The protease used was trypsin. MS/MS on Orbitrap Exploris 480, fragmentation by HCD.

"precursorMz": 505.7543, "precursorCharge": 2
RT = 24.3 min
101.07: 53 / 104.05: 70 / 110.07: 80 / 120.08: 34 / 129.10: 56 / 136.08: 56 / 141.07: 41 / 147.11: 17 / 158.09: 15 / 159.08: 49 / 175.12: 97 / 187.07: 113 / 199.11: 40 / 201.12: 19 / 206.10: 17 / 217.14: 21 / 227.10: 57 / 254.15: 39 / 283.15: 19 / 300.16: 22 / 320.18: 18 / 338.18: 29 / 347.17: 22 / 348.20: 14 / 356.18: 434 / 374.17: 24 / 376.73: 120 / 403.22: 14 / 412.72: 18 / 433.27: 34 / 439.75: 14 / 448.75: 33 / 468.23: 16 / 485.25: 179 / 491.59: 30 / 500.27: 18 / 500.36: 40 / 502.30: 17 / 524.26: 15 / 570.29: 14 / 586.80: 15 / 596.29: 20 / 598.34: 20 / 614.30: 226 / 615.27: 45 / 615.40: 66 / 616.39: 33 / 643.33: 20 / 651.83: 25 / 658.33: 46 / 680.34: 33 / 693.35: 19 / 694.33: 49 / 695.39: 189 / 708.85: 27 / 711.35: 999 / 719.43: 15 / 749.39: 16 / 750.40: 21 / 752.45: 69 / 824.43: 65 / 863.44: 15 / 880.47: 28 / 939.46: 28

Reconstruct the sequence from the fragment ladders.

The uncharged mass of the precursor at m/z 505.7543 (2+) is 1009.494 Da.

Reading the y ions from the C-terminus, with water plus a proton (19.018) as the start:
y1 175.12: +156.10 = R
y2 338.18: +163.06 = Y
y3 485.25: +147.07 = F
y4 614.30: +129.05 = E
y5 711.35: +97.05 = P
y6 824.43: +113.08 = L/I
y7 939.46: +115.03 = D
Gap between the last y ion and the whole peptide (MH+): 71.04 = A

b ions read from the N-terminal end; the starting point is a proton (1.007):
b? 187.07: +186.06 = perhaps W, or A + D, or E + G (order unknown)
b? 300.16: +113.09 = L/I

The match is ADLPEFYR (calculated mass 1009.487 Da). The ladders do not distinguish L from I.

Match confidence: almost certain, 99%
Fragment ions: {"Imm-F": 120.08, "Imm-Y": 136.08, "y1-NH3": 158.09, "a2": 159.08, "y1": 175.12, "b2": 187.07, "internal-PE-CO": 199.11, "internal-PE": 227.10, "b3": 300.16, "y2": 338.18, "y5-H2O^2+": 347.17, "y5^2+": 356.18, "internal-PEF": 374.17, "y6^2+": 412.72, "y3": 485.25, "y4-H2O": 596.29, "y4": 614.30, "y5-NH3": 694.33, "y5": 711.35, "y6": 824.43, "y7": 939.46}